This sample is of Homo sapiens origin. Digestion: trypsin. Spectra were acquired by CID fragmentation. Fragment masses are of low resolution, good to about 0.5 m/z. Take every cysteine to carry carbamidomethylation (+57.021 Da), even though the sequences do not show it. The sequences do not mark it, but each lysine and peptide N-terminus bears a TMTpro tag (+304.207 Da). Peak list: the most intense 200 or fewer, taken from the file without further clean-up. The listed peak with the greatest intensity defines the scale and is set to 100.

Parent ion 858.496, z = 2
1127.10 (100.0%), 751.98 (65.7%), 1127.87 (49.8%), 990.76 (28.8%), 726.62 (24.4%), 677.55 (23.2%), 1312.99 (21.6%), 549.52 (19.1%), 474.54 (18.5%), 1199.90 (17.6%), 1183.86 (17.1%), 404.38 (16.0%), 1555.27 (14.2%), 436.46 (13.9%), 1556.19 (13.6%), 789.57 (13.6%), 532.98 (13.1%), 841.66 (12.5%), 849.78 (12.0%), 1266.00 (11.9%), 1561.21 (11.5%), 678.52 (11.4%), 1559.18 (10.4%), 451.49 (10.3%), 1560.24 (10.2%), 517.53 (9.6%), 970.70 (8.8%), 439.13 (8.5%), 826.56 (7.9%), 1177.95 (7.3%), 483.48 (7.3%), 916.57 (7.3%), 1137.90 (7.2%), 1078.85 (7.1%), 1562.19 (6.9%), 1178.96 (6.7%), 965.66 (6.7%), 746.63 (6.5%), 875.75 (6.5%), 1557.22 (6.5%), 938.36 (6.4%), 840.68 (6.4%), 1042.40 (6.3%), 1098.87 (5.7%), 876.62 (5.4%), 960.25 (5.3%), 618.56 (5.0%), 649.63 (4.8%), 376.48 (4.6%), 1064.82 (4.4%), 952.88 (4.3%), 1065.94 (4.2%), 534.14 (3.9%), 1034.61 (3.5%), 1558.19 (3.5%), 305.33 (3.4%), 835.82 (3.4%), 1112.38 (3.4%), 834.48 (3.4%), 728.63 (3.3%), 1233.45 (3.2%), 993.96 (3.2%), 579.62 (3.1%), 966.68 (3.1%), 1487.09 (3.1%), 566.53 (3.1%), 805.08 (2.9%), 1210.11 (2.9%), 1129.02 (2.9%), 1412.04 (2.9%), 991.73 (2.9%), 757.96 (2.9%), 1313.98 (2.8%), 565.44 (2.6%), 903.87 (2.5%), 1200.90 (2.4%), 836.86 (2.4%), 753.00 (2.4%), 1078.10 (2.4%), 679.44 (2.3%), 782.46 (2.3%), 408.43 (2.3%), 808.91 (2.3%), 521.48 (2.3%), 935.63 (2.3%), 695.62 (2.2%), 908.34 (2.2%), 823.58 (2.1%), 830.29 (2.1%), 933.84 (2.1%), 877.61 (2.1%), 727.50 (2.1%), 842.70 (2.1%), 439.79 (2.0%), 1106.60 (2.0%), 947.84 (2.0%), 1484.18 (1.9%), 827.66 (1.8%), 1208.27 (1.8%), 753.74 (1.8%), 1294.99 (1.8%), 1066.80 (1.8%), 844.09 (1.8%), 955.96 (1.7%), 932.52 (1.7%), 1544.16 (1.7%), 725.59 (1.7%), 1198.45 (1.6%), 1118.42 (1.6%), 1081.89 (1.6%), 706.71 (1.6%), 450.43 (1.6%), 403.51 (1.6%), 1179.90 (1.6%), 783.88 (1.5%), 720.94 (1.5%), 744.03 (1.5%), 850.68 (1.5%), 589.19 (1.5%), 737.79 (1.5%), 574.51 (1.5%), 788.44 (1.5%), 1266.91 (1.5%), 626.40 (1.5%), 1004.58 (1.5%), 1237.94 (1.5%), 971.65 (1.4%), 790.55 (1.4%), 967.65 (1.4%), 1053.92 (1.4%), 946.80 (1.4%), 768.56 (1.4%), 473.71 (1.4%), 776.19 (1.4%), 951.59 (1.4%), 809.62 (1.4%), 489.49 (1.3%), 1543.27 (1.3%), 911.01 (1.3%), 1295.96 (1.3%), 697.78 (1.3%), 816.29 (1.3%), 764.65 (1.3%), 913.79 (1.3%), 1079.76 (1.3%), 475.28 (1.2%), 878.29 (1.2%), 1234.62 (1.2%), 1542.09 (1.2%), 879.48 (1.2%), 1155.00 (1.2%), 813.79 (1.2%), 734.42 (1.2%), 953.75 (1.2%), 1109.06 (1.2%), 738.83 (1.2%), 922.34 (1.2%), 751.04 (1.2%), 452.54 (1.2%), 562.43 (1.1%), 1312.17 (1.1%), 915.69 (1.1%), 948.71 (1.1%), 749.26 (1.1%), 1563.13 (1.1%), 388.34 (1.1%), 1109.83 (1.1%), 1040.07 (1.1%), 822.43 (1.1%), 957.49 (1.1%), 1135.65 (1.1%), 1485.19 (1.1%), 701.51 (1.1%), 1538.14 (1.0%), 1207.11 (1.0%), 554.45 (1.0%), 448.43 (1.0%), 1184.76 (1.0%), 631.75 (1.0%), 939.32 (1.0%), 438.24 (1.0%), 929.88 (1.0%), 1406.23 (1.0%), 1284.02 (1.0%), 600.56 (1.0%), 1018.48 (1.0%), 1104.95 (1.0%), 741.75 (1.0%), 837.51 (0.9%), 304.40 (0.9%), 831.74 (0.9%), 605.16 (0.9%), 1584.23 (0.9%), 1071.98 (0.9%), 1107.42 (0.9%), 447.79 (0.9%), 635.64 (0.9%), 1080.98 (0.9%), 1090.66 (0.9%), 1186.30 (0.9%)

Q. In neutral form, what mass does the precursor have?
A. The calculation (m/z − 1.00728) × 2 returns 1714.977 Da.

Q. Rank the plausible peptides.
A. VLTQEDFQK
Estimated probability: 99%

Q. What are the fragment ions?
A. 990.76: b6, 726.62: y3, 1312.99: y8, 1199.90: y7, 404.38: b1, 841.66: y4, 849.78: prec-H2O++, 1266.00: b8, 451.49: y1, 517.53: b2, 970.70: y5, 1137.90: b7, 746.63: b4, 875.75: b5, 1098.87: y6, 618.56: b3, 376.48: a1, 728.63: b4-H2O, 579.62: y2, 991.73: b6 isotope, 1313.98: y8 isotope, 1200.90: y7 isotope, 823.58: y4-H2O, 727.50: y3 isotope, 842.70: y4 isotope, 1266.91: b8 isotope, 971.65: y5 isotope, 452.54: y1 isotope

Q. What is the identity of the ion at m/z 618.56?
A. You are looking at b3 at m/z 618.56, which corresponds to the first 3 residues (VLT), charge 1+.

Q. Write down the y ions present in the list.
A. y1, y2, y3, y4, y5, y6, y7 and y8.

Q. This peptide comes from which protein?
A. Protein SDA1 homolog (SDAD1, Q9NVU7), residues 550 to 558.